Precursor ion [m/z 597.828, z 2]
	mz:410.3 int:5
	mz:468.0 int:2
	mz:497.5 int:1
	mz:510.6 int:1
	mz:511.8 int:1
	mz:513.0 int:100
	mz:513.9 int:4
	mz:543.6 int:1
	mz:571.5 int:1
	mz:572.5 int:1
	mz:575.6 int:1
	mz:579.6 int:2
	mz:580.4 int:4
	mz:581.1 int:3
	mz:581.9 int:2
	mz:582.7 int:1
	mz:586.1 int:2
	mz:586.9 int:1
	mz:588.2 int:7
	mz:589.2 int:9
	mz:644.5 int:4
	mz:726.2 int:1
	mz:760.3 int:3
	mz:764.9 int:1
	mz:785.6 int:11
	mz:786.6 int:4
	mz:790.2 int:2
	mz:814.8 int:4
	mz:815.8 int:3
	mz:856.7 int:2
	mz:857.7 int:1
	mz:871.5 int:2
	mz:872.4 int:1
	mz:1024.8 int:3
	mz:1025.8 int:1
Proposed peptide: GIPAAPVDELGR - 90%
Mods: none; Elemental formula: C52H87N15O17; Monoisotopic mass: 1193.6404 Da; Precursor neutral mass: 1193.641 Da
Marked peaks: 410.3 [b5] | 513.0 [y10++] | 589.2 [parent-H2O++] | 785.6 [y7] | 786.6 [y7 isotope] | 856.7 [y8] | 857.7 [y8 isotope] | 1024.8 [y10] | 1025.8 [y10 isotope]

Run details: This sample is of Selaginella moellendorffii origin. The proteins had been digested by trypsin. Note that the instrument was Orbitrap Fusion Lumos. Fragment m/z values are accurate only to about 0.5.